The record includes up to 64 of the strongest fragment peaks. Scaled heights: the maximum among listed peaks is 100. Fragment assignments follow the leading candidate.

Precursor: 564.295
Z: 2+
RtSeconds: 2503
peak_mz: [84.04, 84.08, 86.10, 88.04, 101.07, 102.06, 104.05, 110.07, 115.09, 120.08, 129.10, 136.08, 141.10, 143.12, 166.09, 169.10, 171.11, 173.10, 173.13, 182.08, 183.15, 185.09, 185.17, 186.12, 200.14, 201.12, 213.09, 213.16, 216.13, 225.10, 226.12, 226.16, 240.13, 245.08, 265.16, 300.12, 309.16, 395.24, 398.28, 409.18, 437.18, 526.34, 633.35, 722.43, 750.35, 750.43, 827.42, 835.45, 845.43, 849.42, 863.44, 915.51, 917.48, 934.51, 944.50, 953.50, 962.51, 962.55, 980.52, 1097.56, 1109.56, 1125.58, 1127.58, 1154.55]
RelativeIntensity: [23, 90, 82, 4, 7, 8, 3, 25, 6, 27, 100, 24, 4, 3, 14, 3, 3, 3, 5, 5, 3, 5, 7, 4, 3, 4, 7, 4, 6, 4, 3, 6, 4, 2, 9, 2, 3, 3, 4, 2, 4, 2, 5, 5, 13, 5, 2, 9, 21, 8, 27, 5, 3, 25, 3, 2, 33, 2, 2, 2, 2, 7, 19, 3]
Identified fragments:
166.09	y1 +F
265.16	y2 +V
915.51	y8
213.09	b2 +PD
300.12	b3 +S
437.18	b4 +H
750.35	b7 +QGK
863.44	b8 +L
962.51	b9 +V
845.43	b8-H2O
944.50	b9-H2O
185.09	a2
409.18	a4
934.51	a9
1127.58	precursor
398.28	GKLV internal
84.04	imm. Q-NH3
84.08	imm. K-NH3
86.10	imm. L/I
88.04	imm. D
101.07	imm. Q
110.07	imm. H
120.08	imm. F
Possible identities: {"PDSHQGKLVF": "99%"}
Modifications: none; Elemental formula: C51H78N14O15; Calculated mass: 1126.5771 Da; Share of listed intensity explained: 61%; Measured neutral mass: 1126.575 Da; Order not fixed by the main ion series: P1-D2, Q5-K7

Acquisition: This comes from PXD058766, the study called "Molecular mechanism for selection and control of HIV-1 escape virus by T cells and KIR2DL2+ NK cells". Species in the dataset: Homo sapiens and Human immunodeficiency virus 1. The study examines how HLA-C*12:02-restricted CD8+ T cells select an HIV-1 Pol escape mutant (PolV472A) and how KIR2DL2+ NK cells recognise cells infected with it. HLA class I immunopeptidomes were profiled from CD4.221-C*12:02 cells infected with wild-type NL4-3 or the PolV472A mutant virus, each sample split into odd and even HPLC fraction pools. Sample details: strain: CD4.221-C*12:02; material: B lymphoblastoid cells; treatment: HIV-1 NL4-3 PolV472A infection; genotype: virus Pol V472A mutant; time: 3 days post infection; extract: HLA class I peptides (W6/32 immunoprecipitation); fraction: even fraction pool. Digestion enzyme: none used. Acquisition was done on Q Exactive HF.